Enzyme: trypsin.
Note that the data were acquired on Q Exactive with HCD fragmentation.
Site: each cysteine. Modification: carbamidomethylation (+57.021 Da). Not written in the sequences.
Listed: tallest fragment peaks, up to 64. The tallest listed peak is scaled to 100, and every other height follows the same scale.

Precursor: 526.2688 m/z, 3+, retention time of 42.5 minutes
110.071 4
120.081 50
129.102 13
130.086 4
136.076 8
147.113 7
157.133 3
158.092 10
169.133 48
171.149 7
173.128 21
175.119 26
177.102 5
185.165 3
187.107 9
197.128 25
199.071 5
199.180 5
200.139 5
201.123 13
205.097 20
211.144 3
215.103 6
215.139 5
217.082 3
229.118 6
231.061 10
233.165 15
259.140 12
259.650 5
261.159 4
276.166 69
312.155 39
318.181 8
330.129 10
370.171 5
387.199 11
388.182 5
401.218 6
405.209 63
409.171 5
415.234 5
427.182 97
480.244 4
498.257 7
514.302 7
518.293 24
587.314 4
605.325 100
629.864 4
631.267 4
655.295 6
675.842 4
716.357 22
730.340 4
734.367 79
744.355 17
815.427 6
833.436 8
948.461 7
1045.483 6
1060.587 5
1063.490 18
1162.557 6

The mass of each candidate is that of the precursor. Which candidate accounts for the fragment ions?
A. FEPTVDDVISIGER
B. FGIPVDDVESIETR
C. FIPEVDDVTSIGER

Choice B, FGIPVDDVESIETR. The b and y ion matches total 1 for A, 16 for B and 2 for C.

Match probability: 0.99
Fragment assignments:
ion	m/z
y5	605.325
PVDD internal	427.182
y6	734.367
y2	276.166
y3	405.209
imm F	120.081
PV-CO internal	169.133
PVD internal	312.155
y1	175.119
PV internal	197.128
y4	518.293
y6-H2O	716.357
SI-CO internal	173.128
b2	205.097
y9	1063.490
b7	744.355
SI internal	201.123
y2-NH3	259.140
y3-H2O	387.199
VDD internal	330.129
y1-NH3	158.092
DD internal	231.061
VD-CO internal	187.107
b3	318.181
y7	833.436
y8	948.461
b5	514.302
VE internal	229.118
VD internal	215.103
PVDDVE internal	655.295
y10	1162.557
y9-H2O	1045.483
y7-H2O	815.427
y4^2	259.650
b4	415.234
a2	177.102
y3-NH3	388.182
ES-H2O internal	199.071
y5-H2O	587.314
IP internal	211.144
ES internal	217.082